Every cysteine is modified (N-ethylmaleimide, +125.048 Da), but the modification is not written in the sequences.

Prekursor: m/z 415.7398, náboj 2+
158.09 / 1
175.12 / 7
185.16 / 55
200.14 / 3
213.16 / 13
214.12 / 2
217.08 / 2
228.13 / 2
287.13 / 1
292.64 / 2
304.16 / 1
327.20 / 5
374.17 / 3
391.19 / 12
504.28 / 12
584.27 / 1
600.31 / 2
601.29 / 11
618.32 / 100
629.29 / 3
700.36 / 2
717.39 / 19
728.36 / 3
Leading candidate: LVNLSER (very strong, 99%)
PTMs: none; Precursor mass error: -0.9 ppm; Explained intensity: 97%; Cleavages seen: 6 of 6; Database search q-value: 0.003; Residues whose order the peaks leave open: none
Peaks accounted for:
y5	618.32
a2	185.16
y6	717.39
b2	213.16
y3	391.19
y4	504.28
y5-NH3	601.29
y1	175.12
b3	327.20
int NL-CO	200.14
y3-NH3	374.17
y6-NH3	700.36
int NL	228.13
int VN	214.12
y5-H2O	600.31
int SE	217.08
y2	304.16
y1-NH3	158.09
y2-NH3	287.13

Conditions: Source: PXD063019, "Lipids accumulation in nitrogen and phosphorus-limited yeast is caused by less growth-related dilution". The study covers Yarrowia lipolytica and Rhodotorula toruloides. Cryomilled cells lysed in SDS, reduced, NEM-alkylated, methanol-chloroform precipitated, UPS2 spiked, LysC/trypsin digested, medium-pH reverse-phase fractionated into 24 fractions; label-free DDA on nLC-1200 with Orbitrap Fusion Lumos, 90-min gradient. The sample: strain: IFO0880; material: cells; method: label-free data-dependent acquisition, Orbitrap Fusion Lumos. Digested with trypsin. Tandem mass spectra were obtained by HCD.